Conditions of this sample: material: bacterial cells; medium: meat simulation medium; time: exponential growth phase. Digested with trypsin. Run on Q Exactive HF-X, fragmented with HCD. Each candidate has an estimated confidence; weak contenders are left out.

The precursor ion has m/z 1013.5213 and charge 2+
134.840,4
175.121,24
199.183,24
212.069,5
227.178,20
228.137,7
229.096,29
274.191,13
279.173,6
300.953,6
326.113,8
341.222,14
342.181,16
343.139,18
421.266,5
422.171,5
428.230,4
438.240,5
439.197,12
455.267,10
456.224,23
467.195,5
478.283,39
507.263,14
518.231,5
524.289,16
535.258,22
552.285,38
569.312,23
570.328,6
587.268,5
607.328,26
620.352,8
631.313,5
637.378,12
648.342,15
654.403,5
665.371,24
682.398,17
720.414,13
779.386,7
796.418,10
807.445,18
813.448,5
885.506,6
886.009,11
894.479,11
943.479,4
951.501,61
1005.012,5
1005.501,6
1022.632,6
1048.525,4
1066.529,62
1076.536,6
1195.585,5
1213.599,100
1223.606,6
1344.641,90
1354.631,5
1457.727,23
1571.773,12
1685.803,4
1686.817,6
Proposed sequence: LLNNNLMFDGSSIEGFVR, confident
Modifications: none; Molecular formula: C89H140N24O28S; Calculated monoisotopic mass: 2024.9990 Da; Precursor error: +14.3 ppm; Intensity explained: 79%; Backbone bonds with an ion: 16 of 17; Precursor neutral mass: 2025.028 Da; Residues the ladder does not order: none
Explained peaks: 175.121 = y1, 274.191 = y2, 421.266 = y3, 478.283 = y4, 607.328 = y5, 720.414 = y6, 807.445 = y7, 894.479 = y8, 951.501 = y9, 1066.529 = y10, 1213.599 = y11, 1344.641 = y12, 1457.727 = y13, 1571.773 = y14, 1685.803 = y15, 227.178 = b2, 341.222 = b3, 455.267 = b4, 569.312 = b5, 682.398 = b6, 1048.525 = y10-H2O, 1195.585 = y11-H2O, 438.240 = b4-NH3, 552.285 = b5-NH3, 665.371 = b6-NH3, 796.418 = b7-NH3, 943.479 = b8-NH3, 199.183 = a2, 654.403 = a6, 1005.012 = precursor-NH3²⁺, 228.137 = internal-LN, 229.096 = internal-NN, 342.181 = internal-LNN, 343.139 = internal-NNN, 456.224 = internal-LNNN, 1686.817 = y15 isotope